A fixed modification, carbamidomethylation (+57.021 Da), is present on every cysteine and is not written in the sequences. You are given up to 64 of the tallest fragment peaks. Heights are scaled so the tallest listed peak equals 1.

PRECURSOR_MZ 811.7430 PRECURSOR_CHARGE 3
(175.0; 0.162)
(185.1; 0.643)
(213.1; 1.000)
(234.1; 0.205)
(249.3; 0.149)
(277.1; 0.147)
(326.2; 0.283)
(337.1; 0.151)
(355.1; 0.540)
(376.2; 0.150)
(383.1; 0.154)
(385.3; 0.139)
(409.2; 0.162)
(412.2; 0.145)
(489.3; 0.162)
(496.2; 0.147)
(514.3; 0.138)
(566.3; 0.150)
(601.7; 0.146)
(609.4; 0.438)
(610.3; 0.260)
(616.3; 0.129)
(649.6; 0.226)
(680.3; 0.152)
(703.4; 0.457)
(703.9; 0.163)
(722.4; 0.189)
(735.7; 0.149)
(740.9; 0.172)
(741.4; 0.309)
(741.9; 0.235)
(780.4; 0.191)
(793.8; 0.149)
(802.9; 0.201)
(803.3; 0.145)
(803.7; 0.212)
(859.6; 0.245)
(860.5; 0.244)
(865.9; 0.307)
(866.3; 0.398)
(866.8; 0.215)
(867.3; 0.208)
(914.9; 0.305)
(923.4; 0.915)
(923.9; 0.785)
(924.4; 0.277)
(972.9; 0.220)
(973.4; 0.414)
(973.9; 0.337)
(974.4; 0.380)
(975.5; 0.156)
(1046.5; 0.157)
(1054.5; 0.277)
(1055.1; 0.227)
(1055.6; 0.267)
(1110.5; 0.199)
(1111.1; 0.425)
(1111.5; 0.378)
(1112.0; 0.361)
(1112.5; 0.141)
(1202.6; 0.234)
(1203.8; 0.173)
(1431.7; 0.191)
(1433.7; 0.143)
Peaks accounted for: b_2+ 213.1; y_17++ 923.4; a_2+ 185.1; b_6+ 703.4; y_5+ 609.4; y_20++ 1111.1; y_18++ 973.4; y_16++ 866.3; y_20+++ 741.4; b_3+ 326.2; y_19++ 1054.5; y_7+ 859.6; y_11+ 1202.6; y_13+ 1431.7; y_14++ 780.4; y_6+ 722.4; y_11+ 13C 1203.8; y_1+ 175.0; b_4+ 489.3; y_3+ 409.2; y_11++ 601.7; b_11++ or y_17+++ 616.3
Best candidate: LVLYVN[Deamidated]GNKNDGGNDHISLYAR
Est. probability: 0.85
Other contenders: LVLYVNGN[Deamidated]KNDGGNDHISLYAR (prob. 0.10)
Modified residues: deamidation on N6
Elemental formula: C106H165N31O35
Mass error: -0.5 ppm
Cleavages seen: 13 of 21
Measured neutral mass: 2432.207 Da
Residues the ladder does not order: L1-V2, G7-N8, N10-D11, G12-D15, S18-L19, Y20-A21

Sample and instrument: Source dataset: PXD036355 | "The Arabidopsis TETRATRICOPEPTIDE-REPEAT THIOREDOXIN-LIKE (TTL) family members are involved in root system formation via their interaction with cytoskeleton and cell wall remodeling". The biological source of the sample is Arabidopsis thaliana. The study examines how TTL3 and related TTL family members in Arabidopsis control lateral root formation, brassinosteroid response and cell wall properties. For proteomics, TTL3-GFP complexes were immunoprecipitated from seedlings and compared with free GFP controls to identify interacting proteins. Sample details: material: seedlings (2-week-old); extract: anti-GFP immunoprecipitate. Digestion enzyme: trypsin. The mass spectrometer was Orbitrap Fusion. The fragment scans are low resolution (about ±0.5 m/z).